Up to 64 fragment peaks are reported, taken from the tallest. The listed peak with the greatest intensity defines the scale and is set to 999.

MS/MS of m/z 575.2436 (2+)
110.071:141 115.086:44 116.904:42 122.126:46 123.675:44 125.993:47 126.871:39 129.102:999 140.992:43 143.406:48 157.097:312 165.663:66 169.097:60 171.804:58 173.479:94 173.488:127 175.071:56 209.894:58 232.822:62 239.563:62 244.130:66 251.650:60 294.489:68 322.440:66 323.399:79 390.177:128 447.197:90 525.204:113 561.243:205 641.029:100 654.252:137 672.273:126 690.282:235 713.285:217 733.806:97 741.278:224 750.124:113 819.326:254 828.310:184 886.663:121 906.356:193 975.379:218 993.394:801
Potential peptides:
1. GVSSEENGHSF (99%)
Modifications: none
Calculated monoisotopic mass: 1148.4734 Da
Precursor error: -0.7 ppm
Matched intensity: 60%
Backbone bonds with an ion: 7 of 10
Protein: HBS1-like protein (HBS1L, Q9Y450)
Residues: 180-190
Order not shown by the fragments: G1-V2, H9-F11
Fragment matches:
- y3, 390.177
- y4, 447.197
- y5, 561.243
- y6, 690.282
- y7, 819.326
- y8, 906.356
- y9, 993.394
- b2, 157.097
- b3, 244.130
- y6-H2O, 672.273
- y9-H2O, 975.379
- a2, 129.102
- internal SS, 175.071
- imm. H, 110.071

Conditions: The sample was prepared from Homo sapiens. The sample: run type: fraction series; strain: SK-N-MC expressing HLA-A*02:01; material: cells; health: Ewing sarcoma; treatment: untreated; extract: HLA class I peptides (bb7.2 immunoprecipitation); fraction: 10. Protease digestion: not performed. Data acquired on Orbitrap Fusion.